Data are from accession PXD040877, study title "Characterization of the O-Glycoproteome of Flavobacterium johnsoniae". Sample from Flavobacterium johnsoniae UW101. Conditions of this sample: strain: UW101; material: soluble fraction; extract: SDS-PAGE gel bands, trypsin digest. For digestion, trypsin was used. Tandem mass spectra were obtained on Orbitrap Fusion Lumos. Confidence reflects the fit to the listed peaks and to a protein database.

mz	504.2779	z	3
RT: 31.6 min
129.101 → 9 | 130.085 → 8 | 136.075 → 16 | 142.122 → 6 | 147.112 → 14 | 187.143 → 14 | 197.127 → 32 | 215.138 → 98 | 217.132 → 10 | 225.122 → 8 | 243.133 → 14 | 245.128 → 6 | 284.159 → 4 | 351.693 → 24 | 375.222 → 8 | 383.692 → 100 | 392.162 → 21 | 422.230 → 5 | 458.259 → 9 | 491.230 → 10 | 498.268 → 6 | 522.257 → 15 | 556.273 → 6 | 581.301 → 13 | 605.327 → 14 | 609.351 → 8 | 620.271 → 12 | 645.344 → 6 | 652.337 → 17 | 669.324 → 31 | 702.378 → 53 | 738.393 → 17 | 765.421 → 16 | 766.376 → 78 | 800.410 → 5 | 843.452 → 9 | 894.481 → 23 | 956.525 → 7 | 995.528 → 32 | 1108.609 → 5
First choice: LTSTITGVEMFR[+28.0313]K
ID confidence: 85%
Modified residues: dimethylation on R12
Chemical formula: C67H115N17O20S
Theoretical neutral mass: 1509.8225 Da
Error: -7.0 ppm
Backbone bonds with an ion: 8 of 12
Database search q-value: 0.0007
Protein: Elongation factor Tu (tuf, A5FIJ9)
Protein positions: 253-265
Taxon: Flavobacterium johnsoniae
Observed mass: 1509.812 Da
Peak assignments: 129.101 [y1-H2O+] | 130.085 [y1-NH3+] | 147.112 [y1+] | 187.143 [a2+] | 197.127 [b2-H2O+] | 215.138 [b2+] | 284.159 [b3-H2O+] | 498.268 [y8++] | 605.327 [y10++] | 609.351 [y4+] | 738.393 [y5+] | 894.481 [y7+] | 995.528 [y8+] | 1108.609 [y9+]